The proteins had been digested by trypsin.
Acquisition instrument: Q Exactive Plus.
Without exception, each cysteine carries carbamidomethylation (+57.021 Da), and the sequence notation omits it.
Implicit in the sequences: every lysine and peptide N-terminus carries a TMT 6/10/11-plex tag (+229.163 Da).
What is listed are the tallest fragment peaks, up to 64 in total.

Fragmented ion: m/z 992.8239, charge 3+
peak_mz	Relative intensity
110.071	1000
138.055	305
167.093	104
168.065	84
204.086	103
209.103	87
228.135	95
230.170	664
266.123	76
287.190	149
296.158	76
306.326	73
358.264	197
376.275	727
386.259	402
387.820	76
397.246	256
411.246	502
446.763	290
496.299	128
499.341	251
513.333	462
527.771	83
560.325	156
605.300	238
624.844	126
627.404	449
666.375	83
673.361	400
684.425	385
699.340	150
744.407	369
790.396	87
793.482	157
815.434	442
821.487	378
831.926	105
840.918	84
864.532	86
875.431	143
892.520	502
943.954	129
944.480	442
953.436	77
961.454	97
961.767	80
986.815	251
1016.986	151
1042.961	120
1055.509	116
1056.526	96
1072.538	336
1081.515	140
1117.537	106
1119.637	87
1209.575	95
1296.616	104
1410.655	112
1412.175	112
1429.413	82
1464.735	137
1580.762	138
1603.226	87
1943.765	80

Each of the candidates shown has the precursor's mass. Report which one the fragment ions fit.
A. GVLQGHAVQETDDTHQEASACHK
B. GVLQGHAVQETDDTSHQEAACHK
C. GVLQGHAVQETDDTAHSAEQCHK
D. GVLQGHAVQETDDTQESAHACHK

Candidate B.

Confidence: 0.99
Peak assignments: 376.275 [y1 +K], 513.333 [y2 +H], 673.361 [y3 +C], 744.407 [y4 +A], 815.434 [y5 +A], 944.480 [y6 +E], 1072.538 [y7 +Q], 605.300 [y8²⁺ +H], 1296.616 [y9 +S], 699.340 [y10²⁺ +T], 1042.961 [y16²⁺], 287.190 [b1 +G], 386.259 [b2 +V], 499.341 [b3 +L], 627.404 [b4 +Q], 684.425 [b5 +G], 821.487 [b6 +H], 411.246 [b6²⁺], 892.520 [b7 +A], 446.763 [b7²⁺], 496.299 [b8²⁺ +V], 1119.637 [b9 +Q], 560.325 [b9²⁺], 624.844 [b10²⁺ +E], 1464.735 [b12 +TD], 790.396 [b13²⁺ +D], 840.918 [b14²⁺ +T], 1016.986 [b17²⁺ +SHQ], 1081.515 [b18²⁺ +E], 1055.509 [y7-NH3], 527.771 [y7-H2O²⁺], 666.375 [b11-H2O²⁺], 831.926 [b14-H2O²⁺], 875.431 [b15-H2O²⁺], 943.954 [b16-H2O²⁺], 358.264 [a2], 793.482 [a6], 986.815 [precursor-H2O³⁺], 209.103 [HA internal], 228.135 [VQ internal], 266.123 [HQ internal], 110.071 [Imm-H], 230.170 [whole tag]